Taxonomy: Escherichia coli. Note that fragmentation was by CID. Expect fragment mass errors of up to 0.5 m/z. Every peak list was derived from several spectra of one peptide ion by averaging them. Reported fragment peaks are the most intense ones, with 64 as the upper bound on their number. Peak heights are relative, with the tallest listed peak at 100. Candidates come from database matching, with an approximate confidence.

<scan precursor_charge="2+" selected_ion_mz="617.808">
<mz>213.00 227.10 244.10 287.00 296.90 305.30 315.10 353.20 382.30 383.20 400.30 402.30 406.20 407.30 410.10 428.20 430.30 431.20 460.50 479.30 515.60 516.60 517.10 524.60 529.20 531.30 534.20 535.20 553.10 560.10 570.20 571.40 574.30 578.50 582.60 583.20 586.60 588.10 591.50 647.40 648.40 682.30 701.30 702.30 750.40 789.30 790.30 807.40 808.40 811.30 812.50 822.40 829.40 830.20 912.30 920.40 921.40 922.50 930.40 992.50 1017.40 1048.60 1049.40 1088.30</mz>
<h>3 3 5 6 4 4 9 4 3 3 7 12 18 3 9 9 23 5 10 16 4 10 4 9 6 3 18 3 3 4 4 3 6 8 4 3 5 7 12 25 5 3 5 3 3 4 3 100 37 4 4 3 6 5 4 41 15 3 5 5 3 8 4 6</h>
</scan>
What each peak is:
- y7, 807.40
- y8, 920.40
- y7 M+1, 808.40
- y6, 647.40
- y4, 406.20
- y5, 534.20
- y8 M+1, 921.40
- b5-H2O, 410.10
- b5, 428.20
- b4, 315.10
- y10 2+, 524.60
- y10, 1048.60
- b6, 588.10
- a5, 400.30
- b8, 829.40
- b3, 244.10
- b9, 930.40
- y6 M+1, 648.40
- b7, 701.30
- b6-H2O, 570.20
- b8-H2O, 811.30
- b9-H2O, 912.30
- y10 M+1, 1049.40
- y3, 305.30
- y7-H2O, 789.30
- y5 M+1, 535.20
- y4 M+1, 407.30
- b10, 1017.40
Top candidate: GEGAIC[Carbamidomethyl]LQTSAK
Estimated probability: 99%
Calculated mass: 1233.6023 Da | Explained intensity: 65% | Bonds covered: 9 of 11 | Source protein: Protein YdhQ (ydhQ, P77552) | Location: 358-369 | Species: Escherichia coli